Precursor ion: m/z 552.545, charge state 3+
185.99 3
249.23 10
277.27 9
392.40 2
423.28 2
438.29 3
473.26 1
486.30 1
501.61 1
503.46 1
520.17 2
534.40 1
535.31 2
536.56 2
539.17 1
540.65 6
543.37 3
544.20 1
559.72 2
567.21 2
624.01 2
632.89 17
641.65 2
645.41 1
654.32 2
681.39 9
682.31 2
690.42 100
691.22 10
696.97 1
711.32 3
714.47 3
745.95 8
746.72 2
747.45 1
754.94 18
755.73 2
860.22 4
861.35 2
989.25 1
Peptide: FEDFKEC[Methylthio]GSEAAC[Methylthio]K
Match confidence: firm
PTMs: methylthio (MMTS) blocking on C7 and methylthio (MMTS) blocking on C13
Calculated monoisotopic mass: 1654.6136 Da
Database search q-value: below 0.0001
Protein: Obg-like ATPase 1 (BEMITA_LOCUS12473, A0A9P0F9Q9)
Species: Bemisia tabaci
Measured neutral mass: 1654.613 Da
Order not fixed by the main ion series: F4-E6, G8-E10, A11-K14
Ion assignments:
- y12(2+), 690.42
- y13(2+), 754.94
- y11(2+), 632.89
- a2, 249.23
- b2, 277.27
- y13-18(2+), 745.95
- y8, 860.22
- y4, 438.29
- y7, 711.32
- b3, 392.40
- y8 isotope, 861.35

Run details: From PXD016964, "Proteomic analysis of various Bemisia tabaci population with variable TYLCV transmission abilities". The sample originates from Bemisia tabaci. The sample: material: whole adult insects; medium: cotton seedlings. Digested with trypsin. Instrument = LTQ Orbitrap Velos. The fragment scans are low resolution (about ±0.5 m/z).